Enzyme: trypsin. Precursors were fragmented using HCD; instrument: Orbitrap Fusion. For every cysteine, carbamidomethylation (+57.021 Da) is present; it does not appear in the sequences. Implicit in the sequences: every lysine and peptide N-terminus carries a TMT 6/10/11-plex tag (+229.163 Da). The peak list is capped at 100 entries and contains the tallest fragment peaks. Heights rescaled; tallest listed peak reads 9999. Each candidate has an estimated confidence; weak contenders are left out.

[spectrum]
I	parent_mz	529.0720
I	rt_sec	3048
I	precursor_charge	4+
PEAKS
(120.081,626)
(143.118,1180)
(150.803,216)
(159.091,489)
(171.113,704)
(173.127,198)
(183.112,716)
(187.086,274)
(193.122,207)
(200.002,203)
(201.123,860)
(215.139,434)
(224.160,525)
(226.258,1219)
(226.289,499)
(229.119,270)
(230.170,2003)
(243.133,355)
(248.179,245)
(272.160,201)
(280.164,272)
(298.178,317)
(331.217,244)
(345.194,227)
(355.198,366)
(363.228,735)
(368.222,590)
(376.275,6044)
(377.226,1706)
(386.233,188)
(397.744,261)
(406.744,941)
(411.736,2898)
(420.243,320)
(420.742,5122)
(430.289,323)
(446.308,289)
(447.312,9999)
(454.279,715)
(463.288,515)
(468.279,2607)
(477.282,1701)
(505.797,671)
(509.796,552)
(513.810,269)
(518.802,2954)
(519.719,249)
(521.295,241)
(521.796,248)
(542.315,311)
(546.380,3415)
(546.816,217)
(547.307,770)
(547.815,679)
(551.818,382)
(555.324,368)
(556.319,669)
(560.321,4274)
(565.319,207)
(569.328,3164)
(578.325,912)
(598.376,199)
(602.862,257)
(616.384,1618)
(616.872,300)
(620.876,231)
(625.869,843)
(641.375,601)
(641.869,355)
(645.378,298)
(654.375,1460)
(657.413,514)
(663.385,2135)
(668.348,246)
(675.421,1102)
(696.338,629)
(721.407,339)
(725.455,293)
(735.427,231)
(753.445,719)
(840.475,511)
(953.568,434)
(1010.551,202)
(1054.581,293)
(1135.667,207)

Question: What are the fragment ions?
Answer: 376.28 -> y1 +K, 447.31 -> y2 +A, 224.16 -> y2++, 546.38 -> y3 +V, 675.42 -> y4 +E, 331.22 -> b1 +T, 430.29 -> b2 +V, 616.38 -> b4 +VS, 753.45 -> b5 +H, 377.23 -> b5++, 840.48 -> b6 +S, 420.74 -> b6++, 953.57 -> b7 +L, 477.28 -> b7++, 578.33 -> b9++ +TT, 663.39 -> b11++ +LG, 657.41 -> y4-H2O, 598.38 -> b4-H2O, 735.43 -> b5-H2O, 368.22 -> b5-H2O++, 411.74 -> b6-H2O++, 468.28 -> b7-H2O++, 518.80 -> b8-H2O++, 569.33 -> b9-H2O++, 625.87 -> b10-H2O++, 654.38 -> b11-H2O++, 143.12 -> int. LG-CO, 171.11 -> int. LG, 173.13 -> int. SL-CO, 183.11 -> int. SL-H2O, 201.12 -> int. SL, 215.14 -> int. LT, 229.12 -> int. EV, 243.13 -> int. LE, 272.16 -> int. TLG, 230.17 -> tag ion

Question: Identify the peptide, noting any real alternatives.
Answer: TVVSHSLTTLGLEVAK
Estimated probability: 99%

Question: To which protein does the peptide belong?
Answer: Lamina-associated polypeptide 2, isoform alpha (TMPO, P42166), residues 463 to 478.

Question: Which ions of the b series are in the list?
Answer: b1, b2, b4, b5, b6, b7, b9 and b11.

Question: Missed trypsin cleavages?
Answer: Missed sites: 0.

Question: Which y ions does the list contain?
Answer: y1, y2, y3 and y4.